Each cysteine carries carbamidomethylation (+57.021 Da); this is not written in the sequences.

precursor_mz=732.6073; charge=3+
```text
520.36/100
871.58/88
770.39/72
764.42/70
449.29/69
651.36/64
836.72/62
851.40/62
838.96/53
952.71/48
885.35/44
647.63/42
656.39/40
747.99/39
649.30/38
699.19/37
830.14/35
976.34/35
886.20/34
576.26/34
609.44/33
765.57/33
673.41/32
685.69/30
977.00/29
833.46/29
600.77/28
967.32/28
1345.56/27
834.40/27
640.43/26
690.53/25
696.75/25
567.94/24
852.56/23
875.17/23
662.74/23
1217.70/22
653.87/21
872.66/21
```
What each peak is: 449.29 (y3), 520.36 (y4), 649.30 (y5), 764.42 (y6), 851.40 (y7), 576.26 (y10^2+), 656.39 (y11^2+), 770.39 (b7), 885.35 (b8), 609.44 (b11^2+), 1345.56 (b12), 838.96 (b15^2+), 833.46 (y7-18), 673.41 (b6 or b12^2+), 765.57 (y6 isotope), 852.56 (y7 isotope)
Suggested sequence: LLCNGDN[Ammonia-loss]DCGDQSDEANCR, probability 45%; else LLCN[Ammonia-loss]GDNDCGDQSDEANCR, probability 25%
Observed mass: 2194.800 Da

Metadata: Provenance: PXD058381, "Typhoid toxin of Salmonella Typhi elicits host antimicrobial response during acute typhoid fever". In terms of species, the sample is from Homo sapiens. Plasma immunodepleted of 14 abundant proteins (MARS-14), acetone precipitated, S-Trap trypsin digestion; nanoLC (125 min gradient, C18) on Orbitrap Elite, label-free quantification with MaxQuant. The sample: material: blood plasma, immunodepleted of 14 abundant proteins. Protease: trypsin. These are CID spectra acquired on LTQ Orbitrap Elite. Expect fragment mass errors of up to 0.5 m/z.